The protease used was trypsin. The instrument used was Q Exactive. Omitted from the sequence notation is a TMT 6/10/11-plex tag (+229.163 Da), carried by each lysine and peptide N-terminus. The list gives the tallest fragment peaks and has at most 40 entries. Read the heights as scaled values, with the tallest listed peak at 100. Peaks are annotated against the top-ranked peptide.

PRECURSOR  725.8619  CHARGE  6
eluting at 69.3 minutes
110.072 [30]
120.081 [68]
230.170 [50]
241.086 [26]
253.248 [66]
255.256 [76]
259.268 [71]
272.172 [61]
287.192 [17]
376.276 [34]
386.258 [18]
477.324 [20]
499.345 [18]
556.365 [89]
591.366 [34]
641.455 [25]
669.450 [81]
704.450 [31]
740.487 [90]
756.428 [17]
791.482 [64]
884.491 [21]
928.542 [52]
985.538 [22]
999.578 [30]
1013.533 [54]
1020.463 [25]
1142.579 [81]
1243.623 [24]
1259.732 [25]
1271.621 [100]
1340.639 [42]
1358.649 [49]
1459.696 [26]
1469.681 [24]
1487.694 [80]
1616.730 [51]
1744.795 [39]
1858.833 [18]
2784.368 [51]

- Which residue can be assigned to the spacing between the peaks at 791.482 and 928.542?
  The gap amounts to 137.060; the matching residue is histidine (H) at residue mass 137.059.

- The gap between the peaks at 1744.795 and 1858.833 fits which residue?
  The gap amounts to 114.038; the matching residue is asparagine (N) at residue mass 114.043.

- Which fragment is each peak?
  immonium H: 110.07
immonium F: 120.08
tag ion: 230.17
y1: 376.28
y2: 477.32
y3: 591.37
y4: 704.45
b5: 756.43
y5: 791.48
b6: 884.49
y6: 928.54
a7: 985.54
y7: 999.58
b7: 1013.53
b8: 1142.58
a9: 1243.62
y9: 1259.73
b9: 1271.62
b10-H2O: 1340.64
b10: 1358.65
a11: 1459.70
b11-H2O: 1469.68
b11: 1487.69
b12: 1616.73
b13: 1744.80
b14: 1858.83

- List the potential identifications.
  - RGGQQQEEESEEQNEGNSVLSGFNVEFLAHSLNTK (0.99)

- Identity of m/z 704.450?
  The m/z 704.450 peak is y4, meaning the last 4 residues (LNTK), charge 1+.

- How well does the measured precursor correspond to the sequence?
  theoretical_mz=725.8606; error=+1.7 ppm.